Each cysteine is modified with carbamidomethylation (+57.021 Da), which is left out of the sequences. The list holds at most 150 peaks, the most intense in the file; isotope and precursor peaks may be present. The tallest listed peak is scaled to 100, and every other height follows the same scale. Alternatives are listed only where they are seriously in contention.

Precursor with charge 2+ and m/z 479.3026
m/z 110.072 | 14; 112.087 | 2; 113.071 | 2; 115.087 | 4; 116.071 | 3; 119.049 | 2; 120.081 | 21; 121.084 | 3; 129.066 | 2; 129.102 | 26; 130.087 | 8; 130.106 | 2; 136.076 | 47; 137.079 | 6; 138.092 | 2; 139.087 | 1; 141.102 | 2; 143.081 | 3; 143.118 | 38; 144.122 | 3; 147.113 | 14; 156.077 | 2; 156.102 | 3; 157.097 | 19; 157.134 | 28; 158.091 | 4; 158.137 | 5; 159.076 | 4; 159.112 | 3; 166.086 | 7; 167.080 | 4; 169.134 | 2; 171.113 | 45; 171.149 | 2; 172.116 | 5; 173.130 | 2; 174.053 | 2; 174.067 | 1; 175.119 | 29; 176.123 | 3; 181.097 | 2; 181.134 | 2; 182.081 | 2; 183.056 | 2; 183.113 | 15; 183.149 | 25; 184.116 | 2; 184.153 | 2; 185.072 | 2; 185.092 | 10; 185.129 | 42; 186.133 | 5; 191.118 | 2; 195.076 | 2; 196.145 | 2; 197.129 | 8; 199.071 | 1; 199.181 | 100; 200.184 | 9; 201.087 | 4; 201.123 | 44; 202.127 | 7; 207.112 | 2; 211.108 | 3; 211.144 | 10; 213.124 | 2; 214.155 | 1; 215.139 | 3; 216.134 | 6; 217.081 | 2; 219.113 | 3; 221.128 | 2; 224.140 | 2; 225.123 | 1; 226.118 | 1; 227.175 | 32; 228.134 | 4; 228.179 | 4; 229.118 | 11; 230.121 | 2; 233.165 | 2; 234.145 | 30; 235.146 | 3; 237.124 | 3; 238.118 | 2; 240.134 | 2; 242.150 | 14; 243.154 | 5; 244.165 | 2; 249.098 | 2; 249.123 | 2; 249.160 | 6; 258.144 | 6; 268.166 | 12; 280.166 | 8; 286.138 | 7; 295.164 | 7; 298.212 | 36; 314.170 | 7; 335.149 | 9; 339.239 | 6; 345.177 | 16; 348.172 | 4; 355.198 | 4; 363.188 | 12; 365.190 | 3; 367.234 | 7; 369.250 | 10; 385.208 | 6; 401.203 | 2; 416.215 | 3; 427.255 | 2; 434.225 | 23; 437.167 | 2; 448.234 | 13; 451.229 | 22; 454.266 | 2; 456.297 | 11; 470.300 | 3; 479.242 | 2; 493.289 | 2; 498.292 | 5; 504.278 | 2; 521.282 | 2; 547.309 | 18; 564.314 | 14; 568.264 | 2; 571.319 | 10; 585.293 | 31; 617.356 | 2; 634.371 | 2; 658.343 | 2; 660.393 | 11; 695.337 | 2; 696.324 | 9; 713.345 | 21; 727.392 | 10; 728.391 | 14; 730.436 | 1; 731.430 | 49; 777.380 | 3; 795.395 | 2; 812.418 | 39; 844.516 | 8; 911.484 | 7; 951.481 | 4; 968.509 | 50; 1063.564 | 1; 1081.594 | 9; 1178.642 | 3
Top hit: IIALLAESK
P(correct): 0.99
Modified residues: none
Molecular formula: C44H80N10O13
Monoisotopic mass: 956.5906 Da
Matched intensity: 31%
Bond coverage: 8 of 8
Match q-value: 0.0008
Peak identities: 147.113: y1 | 234.145: y2 | 363.188: y3 | 434.225: y4 | 547.309: y5 | 660.393: y6 | 731.430: y7 | 844.516: y8 | 227.175: b2 | 298.212: b3 | 129.102: y1-18 | 130.087: y1-17 | 216.134: y2-18 | 345.177: y3-18 | 416.215: y4-18 | 199.181: a2 | 470.300: precursor-18^2 | 314.170: int(LAE) | 369.250: int(ALLA) | 401.203: int(LAES) | 427.255: int(LLAE) | 130.106: y1-18 M+1 | 200.184: a2 M+1 | 228.179: b2 M+1 | 235.146: y2 M+1

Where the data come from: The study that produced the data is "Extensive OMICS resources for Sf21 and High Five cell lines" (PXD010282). Species listed for the study: Spodoptera frugiperda and Trichoplusia ni. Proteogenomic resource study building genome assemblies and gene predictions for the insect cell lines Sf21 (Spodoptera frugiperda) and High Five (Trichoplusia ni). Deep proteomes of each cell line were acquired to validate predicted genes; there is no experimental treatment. Conditions of this sample: strain: Sf21; material: cells; extract: tryptic peptides, high pH reversed-phase prefractionated; method: MaxQuant Andromeda peak list, HCD FTMS. Proteins were proteolysed with trypsin. Multiply charged fragments may be listed at their singly charged m/z, since the data were charge-deconvoluted.